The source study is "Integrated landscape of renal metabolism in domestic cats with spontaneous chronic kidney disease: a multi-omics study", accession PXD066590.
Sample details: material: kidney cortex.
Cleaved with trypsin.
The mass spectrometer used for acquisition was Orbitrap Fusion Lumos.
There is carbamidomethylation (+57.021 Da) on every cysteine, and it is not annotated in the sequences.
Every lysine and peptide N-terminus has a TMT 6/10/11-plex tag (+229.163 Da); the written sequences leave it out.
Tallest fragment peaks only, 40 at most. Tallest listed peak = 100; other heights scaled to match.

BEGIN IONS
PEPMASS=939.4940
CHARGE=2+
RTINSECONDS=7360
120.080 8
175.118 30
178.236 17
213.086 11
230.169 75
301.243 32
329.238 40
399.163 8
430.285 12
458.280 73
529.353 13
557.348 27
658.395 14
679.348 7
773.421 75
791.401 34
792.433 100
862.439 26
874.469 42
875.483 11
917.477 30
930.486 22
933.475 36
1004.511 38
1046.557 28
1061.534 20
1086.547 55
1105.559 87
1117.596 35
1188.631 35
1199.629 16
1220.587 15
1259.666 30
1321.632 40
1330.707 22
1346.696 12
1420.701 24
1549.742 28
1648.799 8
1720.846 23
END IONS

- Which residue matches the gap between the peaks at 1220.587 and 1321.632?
  Peak-to-peak difference 101.045; matches threonine (T), residue mass 101.048.

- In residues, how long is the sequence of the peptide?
  Number of residues: 15.

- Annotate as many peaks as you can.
  y(1) 175.118
y(6) 679.348
y(7) 792.433
y(9) 1004.511
y(10) 1105.559
y(11) 1220.587
y(12) 1321.632
y(13) 1420.701
y(14) 1549.742
b(1) 329.238
b(2) 458.280
b(3) 557.348
b(4) 658.395
b(5) 773.421
b(6) 874.469
b(8) 1086.547
b(9) 1199.629
b(10) 1346.696
a(1) 301.243
a(2) 430.285
a(3) 529.353
parent-18^2+ 930.486
int(PD) 213.086
Imm-F 120.080
cleaved tag 230.169

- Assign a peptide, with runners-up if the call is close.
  {"VEVTDTPDLFTAQGR": 0.99}

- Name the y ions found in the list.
  y1, y6, y7, y9, y10, y11, y12, y13 and y14.

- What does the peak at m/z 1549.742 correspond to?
  The peak at m/z 1549.742 is assigned to y(14), which represents the last 14 residues (EVTDTPDLFTAQGR), charge 1+.

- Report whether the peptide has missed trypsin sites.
  Missed sites: 0.